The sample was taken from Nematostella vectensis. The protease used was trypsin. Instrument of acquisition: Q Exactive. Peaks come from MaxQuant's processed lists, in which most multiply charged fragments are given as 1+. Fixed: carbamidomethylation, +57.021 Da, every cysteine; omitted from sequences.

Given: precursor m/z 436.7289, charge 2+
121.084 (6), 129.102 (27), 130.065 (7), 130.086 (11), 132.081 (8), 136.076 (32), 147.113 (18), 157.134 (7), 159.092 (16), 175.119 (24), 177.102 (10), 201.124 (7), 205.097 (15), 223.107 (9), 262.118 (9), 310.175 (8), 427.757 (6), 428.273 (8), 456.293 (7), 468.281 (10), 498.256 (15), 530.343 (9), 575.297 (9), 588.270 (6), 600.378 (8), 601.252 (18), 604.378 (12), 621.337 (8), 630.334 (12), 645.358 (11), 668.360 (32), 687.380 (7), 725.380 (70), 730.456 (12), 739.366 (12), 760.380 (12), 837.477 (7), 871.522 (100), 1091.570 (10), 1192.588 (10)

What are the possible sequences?
FGGISTYK
Match confidence: confident, 99%

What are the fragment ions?
725.38 (y7) | 136.08 (imm Y) | 668.36 (y6) | 129.10 (y1-H2O) | 147.11 (y1) | 205.10 (b2) | 498.26 (y4) | 130.09 (y1-NH3) | 177.10 (a2) | 262.12 (b3) | 310.18 (y2)